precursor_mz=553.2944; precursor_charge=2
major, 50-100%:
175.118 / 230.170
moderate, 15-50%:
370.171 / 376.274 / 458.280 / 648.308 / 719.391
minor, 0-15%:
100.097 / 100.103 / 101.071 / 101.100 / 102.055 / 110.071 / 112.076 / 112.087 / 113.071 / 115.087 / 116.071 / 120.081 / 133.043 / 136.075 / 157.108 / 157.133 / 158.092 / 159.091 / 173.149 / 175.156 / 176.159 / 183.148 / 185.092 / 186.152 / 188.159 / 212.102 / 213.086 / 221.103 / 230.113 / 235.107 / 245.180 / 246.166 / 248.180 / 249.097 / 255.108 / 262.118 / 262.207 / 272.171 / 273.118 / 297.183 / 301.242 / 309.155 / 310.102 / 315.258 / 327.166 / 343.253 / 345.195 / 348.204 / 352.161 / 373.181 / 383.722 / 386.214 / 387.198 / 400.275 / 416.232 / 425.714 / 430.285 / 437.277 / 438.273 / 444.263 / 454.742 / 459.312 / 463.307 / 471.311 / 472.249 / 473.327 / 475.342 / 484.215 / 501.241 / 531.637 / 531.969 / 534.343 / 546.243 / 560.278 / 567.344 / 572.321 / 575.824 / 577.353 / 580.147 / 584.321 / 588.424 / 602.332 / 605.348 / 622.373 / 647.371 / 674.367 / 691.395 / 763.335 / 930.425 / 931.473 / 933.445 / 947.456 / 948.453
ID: [TMT6plex]-LDFNPDR (confidence 98%)
Elemental formula: C46[13C]4H77N12[15N]O15; Share of listed intensity explained: 61%; Cleavages seen: 5 of 6; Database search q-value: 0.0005; From protein: Lanosterol 14-alpha demethylase (Cyp51a1, Q8K0C4); Position in protein: 419-425
Assigned peaks:
112.087  R-NH3 immonium
120.081  F immonium
157.108  y_1-H2O
158.092  y_1-NH3
175.118  y_1
185.092  int(PD-CO)
212.102  int(NP)
213.086  int(PD)
230.170  cleaved tag
262.118  int(FN)
273.118  y_2-NH3
315.258  a_1
343.253  b_1
370.171  y_3-NH3
387.198  y_3
430.285  a_2
458.280  b_2
484.215  y_4-NH3
501.241  y_4
577.353  a_3
605.348  b_3
648.308  y_5
691.395  a_4
719.391  b_4
763.335  y_6
931.473  b_6

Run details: Sampled organism(s): Mus musculus. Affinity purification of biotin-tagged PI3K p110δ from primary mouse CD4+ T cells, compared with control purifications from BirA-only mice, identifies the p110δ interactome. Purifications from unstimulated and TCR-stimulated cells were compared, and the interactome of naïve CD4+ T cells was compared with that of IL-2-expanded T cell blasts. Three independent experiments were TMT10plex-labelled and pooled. Experimental condition: material: CD4+ T cell blasts; extract: streptavidin affinity purification; mixed: p110δ-AviTag vs control pull-down, unstimulated vs TCR-stimulated. The sample was digested using trypsin. MS instrument: Q Exactive Plus | fragmentation: HCD.